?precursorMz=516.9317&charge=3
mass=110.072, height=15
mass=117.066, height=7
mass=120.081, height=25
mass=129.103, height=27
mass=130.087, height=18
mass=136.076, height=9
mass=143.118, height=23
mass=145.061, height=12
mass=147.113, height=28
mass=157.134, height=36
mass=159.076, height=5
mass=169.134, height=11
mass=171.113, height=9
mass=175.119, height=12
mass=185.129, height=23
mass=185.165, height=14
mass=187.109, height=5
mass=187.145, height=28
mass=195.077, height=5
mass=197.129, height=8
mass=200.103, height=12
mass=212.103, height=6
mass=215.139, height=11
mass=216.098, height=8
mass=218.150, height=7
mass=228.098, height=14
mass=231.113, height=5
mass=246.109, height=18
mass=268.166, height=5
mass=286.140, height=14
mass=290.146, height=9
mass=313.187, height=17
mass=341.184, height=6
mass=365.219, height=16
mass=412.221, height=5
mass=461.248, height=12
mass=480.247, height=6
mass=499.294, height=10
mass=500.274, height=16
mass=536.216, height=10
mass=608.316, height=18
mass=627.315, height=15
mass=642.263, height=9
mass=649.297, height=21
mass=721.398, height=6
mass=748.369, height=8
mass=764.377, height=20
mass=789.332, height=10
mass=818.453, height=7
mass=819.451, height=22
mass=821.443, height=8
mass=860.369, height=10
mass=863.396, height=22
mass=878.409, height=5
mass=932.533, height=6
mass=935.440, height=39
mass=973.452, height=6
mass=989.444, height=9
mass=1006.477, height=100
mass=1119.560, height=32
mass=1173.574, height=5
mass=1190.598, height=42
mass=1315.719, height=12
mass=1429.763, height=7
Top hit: SGTLAIAGNHFDFAK
Probability: 0.99
Mods: none | Calculated monoisotopic mass: 1547.7732 Da | Mass error: +0.0 ppm | Backbone bonds with an ion: 12 of 14 | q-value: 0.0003 | Stretches of unproven order: S1-G2, G8-N9
Assignments: {"H immonium": 110.072, "a2": 117.066, "F immonium": 120.081, "y1-18": 129.103, "y1-17": 130.087, "b2": 145.061, "y1": 147.113, "int. LA-28": 157.134, "int. GT": 159.076, "int. LA": 185.129, "int. TL-28": 187.145, "int. TL-18": 197.129, "int. TL": 215.139, "y2": 218.150, "b3-18": 228.098, "b3": 246.109, "int. AIAG": 313.187, "b4-18": 341.184, "y3": 365.219, "b5-18": 412.221, "y4": 480.247, "y5": 627.315, "y6": 764.377, "y8": 935.440, "y9-17": 989.444, "y9": 1006.477, "y10": 1119.560, "y11-17": 1173.574, "y11": 1190.598}

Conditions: Taxonomy: Enterobacter cloacae. Sample details: strain: ATCC 23355; material: cell lysate; extract: streptavidin enrichment of click-labelled proteins. Protease used: trypsin. Instrument used: Q Exactive Plus. Peaks come from MaxQuant's processed lists, in which most multiply charged fragments are given as 1+.